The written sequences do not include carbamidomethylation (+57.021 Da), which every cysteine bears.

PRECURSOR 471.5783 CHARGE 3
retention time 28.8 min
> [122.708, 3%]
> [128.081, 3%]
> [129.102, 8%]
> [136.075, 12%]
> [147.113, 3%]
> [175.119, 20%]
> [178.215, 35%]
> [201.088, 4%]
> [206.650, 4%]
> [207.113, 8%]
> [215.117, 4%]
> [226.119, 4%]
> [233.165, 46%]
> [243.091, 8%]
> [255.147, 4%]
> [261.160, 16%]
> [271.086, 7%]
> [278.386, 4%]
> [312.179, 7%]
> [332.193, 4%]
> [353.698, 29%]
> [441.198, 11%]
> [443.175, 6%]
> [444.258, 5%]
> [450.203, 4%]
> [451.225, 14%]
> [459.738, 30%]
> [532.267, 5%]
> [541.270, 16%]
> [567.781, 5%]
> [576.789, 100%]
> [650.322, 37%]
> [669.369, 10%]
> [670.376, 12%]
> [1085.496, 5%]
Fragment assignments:
175.12	y1 +R
312.18	y2 +H
353.70	y5^2 +THR
459.74	y7^2 +PD
541.27	y8^2 +Y
576.79	y9^2 +A
650.32	y10^2 +F
261.16	b2 +LF
451.23	y7-NH3^2
532.27	y8-H2O^2
567.78	y9-H2O^2
233.17	a2
136.08	immonium Y
What it could be:
1. LFAYPDTHRHR | almost certain, 99%
Modified residues: none
Precursor mass error: +1.5 ppm
Share of listed intensity explained: 69%
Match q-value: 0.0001
Neutral mass: 1411.713 Da
Order not fixed by the main ion series: P5-D6, T7-R9

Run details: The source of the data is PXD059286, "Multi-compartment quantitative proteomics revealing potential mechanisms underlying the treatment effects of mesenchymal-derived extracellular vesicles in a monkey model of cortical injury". Taxonomy: Macaca mulatta. Sample conditions: material: depleted plasma; health: cortical injury of primary motor cortex; time: 14 days after injury (before second infusion). Proteolysis was carried out with trypsin. The instrument was Orbitrap Fusion Lumos, and the fragmentation method was HCD.